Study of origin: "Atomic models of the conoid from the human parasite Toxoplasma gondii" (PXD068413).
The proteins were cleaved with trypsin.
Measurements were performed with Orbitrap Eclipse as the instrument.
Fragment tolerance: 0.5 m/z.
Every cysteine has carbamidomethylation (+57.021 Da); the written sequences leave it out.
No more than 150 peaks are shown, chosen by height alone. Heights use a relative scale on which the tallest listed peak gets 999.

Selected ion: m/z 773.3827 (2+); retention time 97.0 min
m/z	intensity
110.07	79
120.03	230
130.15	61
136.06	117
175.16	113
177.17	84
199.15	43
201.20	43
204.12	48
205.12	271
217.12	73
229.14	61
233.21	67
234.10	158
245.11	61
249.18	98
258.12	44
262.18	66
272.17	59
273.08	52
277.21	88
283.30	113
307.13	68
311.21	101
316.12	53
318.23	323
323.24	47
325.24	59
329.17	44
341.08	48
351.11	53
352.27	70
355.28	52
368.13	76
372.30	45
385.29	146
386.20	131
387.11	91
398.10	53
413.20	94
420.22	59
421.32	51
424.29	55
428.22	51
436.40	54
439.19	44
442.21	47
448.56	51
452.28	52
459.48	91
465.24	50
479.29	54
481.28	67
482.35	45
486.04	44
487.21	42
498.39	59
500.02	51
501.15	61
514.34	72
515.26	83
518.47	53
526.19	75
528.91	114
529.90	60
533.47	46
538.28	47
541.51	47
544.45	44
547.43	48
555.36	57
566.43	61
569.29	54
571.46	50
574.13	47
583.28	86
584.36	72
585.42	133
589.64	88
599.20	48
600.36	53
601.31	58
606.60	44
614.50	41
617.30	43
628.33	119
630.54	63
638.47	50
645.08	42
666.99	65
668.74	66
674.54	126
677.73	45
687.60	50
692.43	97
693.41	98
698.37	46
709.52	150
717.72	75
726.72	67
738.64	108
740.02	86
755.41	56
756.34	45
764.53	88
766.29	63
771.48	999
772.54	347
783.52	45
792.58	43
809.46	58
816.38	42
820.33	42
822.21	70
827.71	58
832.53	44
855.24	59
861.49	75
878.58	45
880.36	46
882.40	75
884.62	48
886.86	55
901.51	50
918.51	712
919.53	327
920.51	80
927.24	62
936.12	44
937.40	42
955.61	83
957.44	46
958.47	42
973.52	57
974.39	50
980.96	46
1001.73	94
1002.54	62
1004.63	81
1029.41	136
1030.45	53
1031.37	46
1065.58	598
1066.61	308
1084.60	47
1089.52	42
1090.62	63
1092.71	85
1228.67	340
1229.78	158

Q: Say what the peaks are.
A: y1 +R (175.16); y3 +PL (385.29); y4 +E (514.34); y7 +FPC (918.51); y8 +F (1065.58); y9 +Y (1228.67); b2 +GF (205.12); b3 +L (318.23); b4 +Y (481.28); b5 +F (628.33); y7-NH3 (901.51); a2 (177.17); a5 (600.36); precursor-H2O^2 (764.53); F immonium (120.03); Y immonium (136.06); y7+i (919.53); y8+i (1066.61); y9+i (1229.78)

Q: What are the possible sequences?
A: GFLYFFPCEPLR (confidence 99%)

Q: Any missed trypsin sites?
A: Count: 0.